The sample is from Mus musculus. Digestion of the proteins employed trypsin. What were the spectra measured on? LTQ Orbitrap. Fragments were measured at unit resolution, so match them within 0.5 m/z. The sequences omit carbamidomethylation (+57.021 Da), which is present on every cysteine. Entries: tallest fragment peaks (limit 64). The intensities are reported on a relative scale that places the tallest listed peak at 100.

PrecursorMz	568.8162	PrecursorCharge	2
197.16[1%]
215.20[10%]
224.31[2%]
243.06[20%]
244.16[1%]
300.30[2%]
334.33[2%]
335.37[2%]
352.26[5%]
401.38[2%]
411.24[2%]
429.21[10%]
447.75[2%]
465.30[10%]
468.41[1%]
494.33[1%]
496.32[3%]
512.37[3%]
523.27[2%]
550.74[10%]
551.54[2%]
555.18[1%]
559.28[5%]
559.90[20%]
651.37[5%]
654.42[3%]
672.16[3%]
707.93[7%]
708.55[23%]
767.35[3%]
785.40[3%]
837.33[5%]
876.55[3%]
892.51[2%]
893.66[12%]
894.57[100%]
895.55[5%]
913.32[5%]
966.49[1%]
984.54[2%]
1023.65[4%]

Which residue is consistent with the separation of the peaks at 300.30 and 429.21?
They sit 128.91 apart, and that matches glutamate (E) (residue mass 129.04).

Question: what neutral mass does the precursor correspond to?
Using (m/z − 1.00728) × 2, the mass is 1135.618 Da.

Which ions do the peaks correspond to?
215.20: a2, 224.31: y2, 243.06: b2, 300.30: b3, 352.26: y3, 429.21: b4, 465.30: y4, 512.37: y10++, 559.90: parent-H2O++, 651.37: y6, 654.42: b7-H2O, 672.16: b7, 708.55: y7, 767.35: b8-H2O, 785.40: b8, 837.33: y8, 876.55: y9-H2O, 894.57: y9, 913.32: b9, 966.49: b10-H2O, 984.54: b10, 1023.65: y10

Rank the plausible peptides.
{"IEGEGSVLQAK[+6.0201]": "99%"}

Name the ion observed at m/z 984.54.
Assignment for m/z 984.54: b10, i.e. the first 10 residues (IEGEGSVLQA), charge 1+.

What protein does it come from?
Major vault protein (Mvp, Q9EQK5), residues 735 to 745.

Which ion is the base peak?
m/z 894.57 represents y9, namely the last 9 residues (GEGSVLQAK), charge 1+.